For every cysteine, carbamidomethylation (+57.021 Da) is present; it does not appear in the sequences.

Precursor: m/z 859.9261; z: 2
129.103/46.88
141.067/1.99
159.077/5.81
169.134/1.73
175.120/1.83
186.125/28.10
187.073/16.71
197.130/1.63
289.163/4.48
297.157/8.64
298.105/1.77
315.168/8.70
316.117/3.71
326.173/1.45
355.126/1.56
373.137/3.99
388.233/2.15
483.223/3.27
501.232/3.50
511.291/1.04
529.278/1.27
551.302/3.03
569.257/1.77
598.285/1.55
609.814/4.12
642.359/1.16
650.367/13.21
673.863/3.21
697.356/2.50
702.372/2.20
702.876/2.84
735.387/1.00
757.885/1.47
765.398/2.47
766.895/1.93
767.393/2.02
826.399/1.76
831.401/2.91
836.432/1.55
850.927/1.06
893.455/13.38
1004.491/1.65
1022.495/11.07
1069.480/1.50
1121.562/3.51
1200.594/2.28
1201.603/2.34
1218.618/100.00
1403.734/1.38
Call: GEEGKPVEGADVYVGGR [99%]
Mods: none
Precursor error: +6.1 ppm
Intensity explained: 83%
Bond coverage: 14 of 16
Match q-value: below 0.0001
Precursor neutral mass: 1717.838 Da
Fragment annotation: 1218.618 y(12); 186.125 int GK; 187.073 b(2); 893.455 y(9); 650.367 y(6); 1022.495 y(10); 315.168 int EGK; 297.157 int EGK-H2O; 159.077 a(2); 289.163 y(3); 609.814 y(12)(2+); 373.137 b(4); 316.117 b(3); 1121.562 y(11); 501.232 b(5); 483.223 b(5)-H2O; 673.863 y(13)(2+); 551.302 y(5); 702.876 y(14)(2+) 13C; 697.356 b(7); 765.398 y(7); 1201.603 y(12)-NH3; 1200.594 y(12)-H2O; 702.372 y(14)(2+); 388.233 y(4); 767.393 y(15)(2+) 13C; 766.895 y(15)(2+); 175.120 y(1); 298.105 b(3)-H2O; 569.257 int PVEGAD; 826.399 b(8); 169.134 int PV-CO; 1004.491 y(10)-H2O; 197.130 int PV; 355.126 b(4)-H2O; 836.432 y(8); 598.285 b(6); 1069.480 b(11); 757.885 y(15)-H2O(2+); 326.173 int PVE; 1403.734 y(14); 850.927 precursor-H2O(2+)

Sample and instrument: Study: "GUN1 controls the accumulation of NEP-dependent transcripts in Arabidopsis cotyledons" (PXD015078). The sample material stems from Arabidopsis thaliana. Protease for the digest: trypsin. Spectra from Q Exactive.